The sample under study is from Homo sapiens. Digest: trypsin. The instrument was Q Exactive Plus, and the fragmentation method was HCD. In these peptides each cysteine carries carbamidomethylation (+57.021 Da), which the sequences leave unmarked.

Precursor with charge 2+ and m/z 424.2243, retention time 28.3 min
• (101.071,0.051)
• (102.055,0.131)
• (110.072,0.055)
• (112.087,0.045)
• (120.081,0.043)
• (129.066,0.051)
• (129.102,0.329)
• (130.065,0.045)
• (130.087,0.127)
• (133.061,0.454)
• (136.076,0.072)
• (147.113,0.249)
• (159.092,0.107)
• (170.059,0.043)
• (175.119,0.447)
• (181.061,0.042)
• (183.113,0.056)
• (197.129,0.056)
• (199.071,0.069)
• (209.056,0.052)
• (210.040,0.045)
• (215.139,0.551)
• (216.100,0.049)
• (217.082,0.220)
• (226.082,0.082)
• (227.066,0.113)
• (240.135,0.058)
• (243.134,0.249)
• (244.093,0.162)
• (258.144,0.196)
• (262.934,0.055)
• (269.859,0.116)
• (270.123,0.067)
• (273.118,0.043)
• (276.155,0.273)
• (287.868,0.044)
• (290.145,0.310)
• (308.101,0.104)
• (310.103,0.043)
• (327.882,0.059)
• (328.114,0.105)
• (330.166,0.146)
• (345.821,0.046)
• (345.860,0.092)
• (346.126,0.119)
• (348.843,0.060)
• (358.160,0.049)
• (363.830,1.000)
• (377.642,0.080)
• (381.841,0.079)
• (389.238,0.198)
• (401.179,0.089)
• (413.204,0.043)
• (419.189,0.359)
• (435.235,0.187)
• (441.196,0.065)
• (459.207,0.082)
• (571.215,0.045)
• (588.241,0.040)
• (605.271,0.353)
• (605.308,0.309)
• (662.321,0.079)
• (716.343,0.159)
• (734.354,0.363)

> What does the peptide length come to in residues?
A total of 7 residues.

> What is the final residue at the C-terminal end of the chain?
K (lysine).

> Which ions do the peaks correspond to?
  102.055 imm. E
  129.102 y1-H2O
  130.087 y1-NH3
  147.113 y1
  215.139 a2
  243.134 b2
  258.144 y2-H2O
  276.155 y2
  328.114 internal ESE-H2O
  330.166 b3
  346.126 internal ESE
  389.238 y3
  441.196 b4-H2O
  459.207 b4
  605.308 y5
  716.343 y6-H2O
  734.354 y6

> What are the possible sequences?
IESELEK - 95%